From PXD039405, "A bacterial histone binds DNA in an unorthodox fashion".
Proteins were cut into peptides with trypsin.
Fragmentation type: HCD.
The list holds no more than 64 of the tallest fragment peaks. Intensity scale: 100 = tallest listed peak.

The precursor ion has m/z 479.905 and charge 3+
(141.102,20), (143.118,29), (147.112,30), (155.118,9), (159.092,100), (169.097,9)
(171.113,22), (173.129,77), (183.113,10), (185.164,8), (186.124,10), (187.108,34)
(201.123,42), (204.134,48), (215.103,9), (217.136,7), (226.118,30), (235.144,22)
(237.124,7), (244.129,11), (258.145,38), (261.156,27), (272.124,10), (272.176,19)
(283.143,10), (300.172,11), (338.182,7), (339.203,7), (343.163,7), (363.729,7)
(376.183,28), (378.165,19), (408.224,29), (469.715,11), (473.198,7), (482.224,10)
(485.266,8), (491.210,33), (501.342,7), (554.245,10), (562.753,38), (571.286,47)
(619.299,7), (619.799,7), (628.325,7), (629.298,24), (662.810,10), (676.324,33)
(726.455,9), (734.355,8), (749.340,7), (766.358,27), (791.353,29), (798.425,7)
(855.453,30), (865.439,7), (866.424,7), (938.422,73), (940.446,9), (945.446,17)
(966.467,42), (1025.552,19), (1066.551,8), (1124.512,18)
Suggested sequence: LSLWFDK[Carboxymethyl]NGDGK
Confidence: 0.75
Runners-up: nothing close
Precursor neutral mass: 1436.693 Da
What each peak is: 147.112: y1; 159.092: imm(W); 173.129: a2; 183.113: b2-H2O; 186.124: y2-H2O; 187.108: y2-NH3; 201.123: b2; 204.134: y2; 272.176: int LW-CO; 300.172: int LW; 376.183: y4; 469.715: y8^2+; 473.198: y5-NH3; 554.245: y9-NH3^2+; 562.753: y9^2+; 619.299: y10^2+; 619.799: y10^2+ 13C; 662.810: y11^2+; 676.324: y6; 791.353: y7; 938.422: y8; 1124.512: y9